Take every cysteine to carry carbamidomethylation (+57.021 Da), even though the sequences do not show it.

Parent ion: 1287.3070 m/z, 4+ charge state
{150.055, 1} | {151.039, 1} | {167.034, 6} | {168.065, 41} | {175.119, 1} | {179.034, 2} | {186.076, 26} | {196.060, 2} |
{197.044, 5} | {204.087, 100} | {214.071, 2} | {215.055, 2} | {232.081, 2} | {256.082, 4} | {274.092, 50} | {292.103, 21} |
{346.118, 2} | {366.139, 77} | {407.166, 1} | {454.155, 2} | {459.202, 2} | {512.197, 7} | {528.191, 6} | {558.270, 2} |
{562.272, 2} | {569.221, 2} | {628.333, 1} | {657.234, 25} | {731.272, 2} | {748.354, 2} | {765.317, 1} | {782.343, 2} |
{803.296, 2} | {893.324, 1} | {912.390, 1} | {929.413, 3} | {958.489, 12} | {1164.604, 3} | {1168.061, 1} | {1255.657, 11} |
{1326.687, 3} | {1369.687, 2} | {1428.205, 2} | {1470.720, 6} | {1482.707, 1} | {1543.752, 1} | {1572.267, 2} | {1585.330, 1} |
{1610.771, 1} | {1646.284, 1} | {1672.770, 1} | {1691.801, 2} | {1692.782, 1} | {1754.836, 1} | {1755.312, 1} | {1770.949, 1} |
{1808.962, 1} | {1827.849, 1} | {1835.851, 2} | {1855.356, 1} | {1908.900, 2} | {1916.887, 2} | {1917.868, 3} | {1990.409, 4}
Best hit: NPNNDQVFPNGTLAPSIPIWGGSWR with an N-glycan of about 2409 Da, composition not settled
How sure: fairly high, 90%
Neutral mass: 5145.199 Da
Peaks accounted for: [(204.087, "HexNAc"), (366.139, "HexHexNAc"), (274.092, "NeuAc-H2O"), (168.065, "HexNAc-2H2O"), (186.076, "HexNAc-H2O"), (657.234, "HexHexNAcNeuAc"), (292.103, "NeuAc"), (958.489, "y8"), (1255.657, "y11"), (512.197, "HexHexNAcFuc"), (1470.720, "Y1(2+)"), (528.191, "Hex2HexNAc"), (929.413, "b8"), (1326.687, "y12"), (748.354, "y6"), (782.343, "b7"), (562.272, "y5"), (1572.267, "Y2(2+)"), (175.119, "y1"), (628.333, "y11(2+)"), (1543.752, "Y1+Fuc(2+)"), (765.317, "b7-NH3"), (912.390, "b8-NH3"), (1482.707, "b14")]

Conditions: Proteins were cut into peptides with trypsin. Peptides were fragmented with HCD.